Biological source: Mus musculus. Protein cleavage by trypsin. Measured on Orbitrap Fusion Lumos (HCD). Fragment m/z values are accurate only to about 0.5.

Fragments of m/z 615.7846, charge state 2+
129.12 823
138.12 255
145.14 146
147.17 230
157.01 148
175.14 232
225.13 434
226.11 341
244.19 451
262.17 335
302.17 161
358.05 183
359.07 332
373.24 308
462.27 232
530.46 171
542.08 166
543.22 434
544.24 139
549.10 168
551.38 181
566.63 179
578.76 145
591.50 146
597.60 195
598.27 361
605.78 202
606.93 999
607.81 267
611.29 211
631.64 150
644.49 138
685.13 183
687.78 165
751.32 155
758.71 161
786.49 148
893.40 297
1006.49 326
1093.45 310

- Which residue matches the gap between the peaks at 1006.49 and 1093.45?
  The match is serine (S): gap 86.96, residue mass 87.03.

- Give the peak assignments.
  147.17 y1, 262.17 y2, 462.27 y4, 893.40 y9, 1006.49 y10, 1093.45 y11, 225.13 b2, 611.29 b6, 543.22 b11^2, 129.12 y1-H2O, 244.19 y2-H2O, 373.24 y3-H2O, 751.32 b8-H2O, 606.93 p-H2O^2

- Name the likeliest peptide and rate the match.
  HSLASDSAAEDK - very high, 99%

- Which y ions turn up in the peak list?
  y1, y2, y4, y9, y10 and y11.

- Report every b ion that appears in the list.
  b2, b6 and b11.